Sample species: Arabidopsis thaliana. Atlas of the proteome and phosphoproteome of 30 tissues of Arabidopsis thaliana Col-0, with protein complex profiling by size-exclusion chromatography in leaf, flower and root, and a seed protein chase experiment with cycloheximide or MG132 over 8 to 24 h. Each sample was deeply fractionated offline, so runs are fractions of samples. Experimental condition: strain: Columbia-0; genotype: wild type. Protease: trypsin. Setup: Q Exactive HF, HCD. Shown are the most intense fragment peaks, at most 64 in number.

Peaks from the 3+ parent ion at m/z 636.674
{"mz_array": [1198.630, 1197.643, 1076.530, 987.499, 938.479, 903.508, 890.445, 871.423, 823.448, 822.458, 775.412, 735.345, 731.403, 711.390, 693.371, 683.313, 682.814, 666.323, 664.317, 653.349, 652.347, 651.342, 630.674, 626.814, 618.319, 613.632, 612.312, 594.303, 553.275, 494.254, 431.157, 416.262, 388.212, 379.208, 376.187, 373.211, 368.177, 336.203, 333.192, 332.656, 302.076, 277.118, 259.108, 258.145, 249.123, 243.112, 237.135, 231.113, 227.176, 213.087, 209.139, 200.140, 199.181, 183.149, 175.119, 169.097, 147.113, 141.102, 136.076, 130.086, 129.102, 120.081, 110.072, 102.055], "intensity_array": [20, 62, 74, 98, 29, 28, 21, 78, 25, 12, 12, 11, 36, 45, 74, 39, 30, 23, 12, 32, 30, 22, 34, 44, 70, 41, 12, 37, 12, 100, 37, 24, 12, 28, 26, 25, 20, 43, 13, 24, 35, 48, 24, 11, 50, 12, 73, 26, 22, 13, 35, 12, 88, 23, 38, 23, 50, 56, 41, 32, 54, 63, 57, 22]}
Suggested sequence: EFVVHVPLPDEKEIEK (99%)
PTMs: none | Formula: C88H138N20O27 | Theoretical neutral mass: 1907.0040 Da | Explained intensity: 48% | Bonds covered: 8 of 15 | Observed mass: 1907.000 Da | Residues the ladder does not order: E1-F2, V4-H5, P7-L8, E11-E15
Assigned peaks:
147.11 y(1)+
388.21 y(6)++
890.45 y(7)+
987.50 y(8)+
494.25 y(8)++
1197.64 y(10)+
277.12 b(2)+
376.19 b(3)+
612.31 b(5)+
129.10 y(1)-H2O+
130.09 y(1)-NH3+
258.15 y(2)-H2O+
379.21 y(6)-H2O++
259.11 b(2)-H2O+
594.30 b(5)-H2O+
693.37 b(6)-H2O+
903.51 b(8)-H2O+
102.06 a(1)+
249.12 a(2)+
630.67 p-H2O+++
209.14 internal-VH-CO
213.09 internal-PD
237.14 internal-VH
336.20 internal-VVH
110.07 H immonium
120.08 F immonium
Likely also present: APSDLNHVSEELSDQLR, 3+, precursor 637.31. Ions: b(2)+ 169.10, y(1)+ 175.12, y(3)+ 416.26, y(5)+ 618.32, y(6)+ 731.40, b(7)+ 735.35